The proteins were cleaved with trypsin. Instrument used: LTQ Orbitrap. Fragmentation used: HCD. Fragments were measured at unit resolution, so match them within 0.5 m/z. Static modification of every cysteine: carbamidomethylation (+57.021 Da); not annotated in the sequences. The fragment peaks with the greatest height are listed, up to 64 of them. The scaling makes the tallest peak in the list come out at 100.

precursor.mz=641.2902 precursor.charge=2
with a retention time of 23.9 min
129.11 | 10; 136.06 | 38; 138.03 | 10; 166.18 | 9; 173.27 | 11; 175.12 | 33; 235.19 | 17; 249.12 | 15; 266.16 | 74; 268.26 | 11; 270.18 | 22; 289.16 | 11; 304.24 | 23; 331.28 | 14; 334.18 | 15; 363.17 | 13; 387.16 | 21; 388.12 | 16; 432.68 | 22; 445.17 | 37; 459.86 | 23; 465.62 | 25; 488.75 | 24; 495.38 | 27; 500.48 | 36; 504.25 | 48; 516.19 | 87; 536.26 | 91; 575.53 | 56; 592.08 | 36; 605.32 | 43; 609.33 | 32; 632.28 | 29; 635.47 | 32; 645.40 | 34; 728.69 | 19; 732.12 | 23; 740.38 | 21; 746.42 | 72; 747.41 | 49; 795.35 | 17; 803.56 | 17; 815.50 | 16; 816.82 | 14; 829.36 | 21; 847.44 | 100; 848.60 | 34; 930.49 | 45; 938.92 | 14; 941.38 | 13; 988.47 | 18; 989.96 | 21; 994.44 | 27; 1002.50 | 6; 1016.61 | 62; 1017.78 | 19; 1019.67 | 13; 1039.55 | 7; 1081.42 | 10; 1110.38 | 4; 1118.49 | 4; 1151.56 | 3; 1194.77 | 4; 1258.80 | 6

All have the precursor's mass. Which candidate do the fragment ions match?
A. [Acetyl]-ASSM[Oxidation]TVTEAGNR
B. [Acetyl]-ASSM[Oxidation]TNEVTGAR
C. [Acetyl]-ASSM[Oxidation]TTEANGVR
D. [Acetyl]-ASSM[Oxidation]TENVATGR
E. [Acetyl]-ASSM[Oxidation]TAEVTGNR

C, i.e. [Acetyl]-ASSM[Oxidation]TTEANGVR.

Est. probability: 0.99
Marked peaks:
y1+ 175.12
b3-H2O+ 270.18
y3+ 331.28
y4+ 445.17
y9-H2O++ 488.75
y5+ 516.19
b5+ 536.26
precursor-H2O++ 632.28
y6+ 645.40
y7+ 746.42
y8+ 847.44
y8+ 13C 848.60
y9+ 994.44
y10+ 1081.42
y11-NH3+ 1151.56